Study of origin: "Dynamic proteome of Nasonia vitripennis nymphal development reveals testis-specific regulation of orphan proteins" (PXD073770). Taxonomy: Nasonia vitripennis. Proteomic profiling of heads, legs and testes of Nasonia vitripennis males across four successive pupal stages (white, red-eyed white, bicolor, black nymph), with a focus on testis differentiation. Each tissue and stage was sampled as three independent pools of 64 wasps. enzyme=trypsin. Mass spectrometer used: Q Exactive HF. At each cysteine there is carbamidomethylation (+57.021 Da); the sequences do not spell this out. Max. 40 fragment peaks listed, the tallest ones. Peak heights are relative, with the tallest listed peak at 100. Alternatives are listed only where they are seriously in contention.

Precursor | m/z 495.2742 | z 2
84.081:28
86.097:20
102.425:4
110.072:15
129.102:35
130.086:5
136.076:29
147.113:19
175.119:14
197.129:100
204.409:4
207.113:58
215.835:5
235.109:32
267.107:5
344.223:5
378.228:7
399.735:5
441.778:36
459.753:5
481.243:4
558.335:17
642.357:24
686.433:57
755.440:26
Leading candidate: AYLTHEKK
Reliability: high
Modified residues: none
Chemical formula: C45H72N12O13
Monoisotopic mass: 988.5342 Da
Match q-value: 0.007
Protein match: RRM domain-containing protein (A0A7M7G434)
Precursor neutral mass: 988.534 Da
Order taken from the database: T4-K7
Explained peaks: 147.113 is y1, 642.357 is y5, 755.440 is y6, 378.228 is y6++, 459.753 is y7++, 235.109 is b2, 129.102 is y1-H2O, 130.086 is y1-NH3, 207.113 is a2, 267.107 is int(HE), 481.243 is int(LTHE), 84.081 is imm K-NH3, 86.097 is imm L/I, 110.072 is imm H, 136.076 is imm Y